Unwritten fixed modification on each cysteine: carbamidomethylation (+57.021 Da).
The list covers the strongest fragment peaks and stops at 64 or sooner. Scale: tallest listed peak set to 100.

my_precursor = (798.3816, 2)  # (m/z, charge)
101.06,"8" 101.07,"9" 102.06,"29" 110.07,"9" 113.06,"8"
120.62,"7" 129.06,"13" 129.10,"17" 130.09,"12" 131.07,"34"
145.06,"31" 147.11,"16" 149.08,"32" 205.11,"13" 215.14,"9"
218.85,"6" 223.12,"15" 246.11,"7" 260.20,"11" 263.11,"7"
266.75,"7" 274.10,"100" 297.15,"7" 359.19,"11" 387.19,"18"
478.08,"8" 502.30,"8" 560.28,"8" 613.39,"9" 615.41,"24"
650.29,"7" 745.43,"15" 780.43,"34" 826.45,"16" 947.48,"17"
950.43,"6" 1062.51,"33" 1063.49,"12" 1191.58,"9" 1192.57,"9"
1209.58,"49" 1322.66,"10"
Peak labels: 147.11 (y1 +K), 260.20 (y2 +I), 502.30 (y4 +NQ), 745.43 (y6 +KD), 947.48 (y8 +SD), 1062.51 (y9 +N[Deamidated]), 1209.58 (y10 +F), 1322.66 (y11 +I), 145.06 (b2 +SG), 274.10 (b3 +E), 387.19 (b4 +I), 129.10 (y1-H2O), 130.09 (y1-NH3), 246.11 (a3), 359.19 (a4), 101.07 (immonium Q), 102.06 (immonium E)
Possible peptides:
#1 SGEIFN[Deamidated]SDKDNQIK: confident
Modified residues: deamidation on N6; Bond coverage: 9 of 13; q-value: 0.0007; Protein match: Stabilin-2 (STAB2, Q8WWQ8); Residues: 461-474; Protein's organism: Homo sapiens; Observed mass: 1594.749 Da; Order not fixed by the main ion series: S1-G2, S7-D8, K9-D10, N11-Q12

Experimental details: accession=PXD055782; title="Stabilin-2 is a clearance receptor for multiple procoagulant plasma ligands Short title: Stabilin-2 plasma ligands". Organism(s): Homo sapiens. The study looks for plasma proteins cleared by the receptor stabilin-2, whose damaging variants are linked to venous thrombosis. Cells stably expressing stabilin-2 fused to TurboID were incubated with human plasma and biotin. Biotinylated proteins from endocytic vesicles were purified on streptavidin and identified by mass spectrometry to find stabilin-2 specific ligands. Sample details: material: cultured cells incubated with human plasma; treatment: human plasma and biotin (TurboID proximity labeling); extract: streptavidin pull-down of biotinylated proteins. The digest was prepared with trypsin. Instrument: Q Exactive; fragmentation: HCD.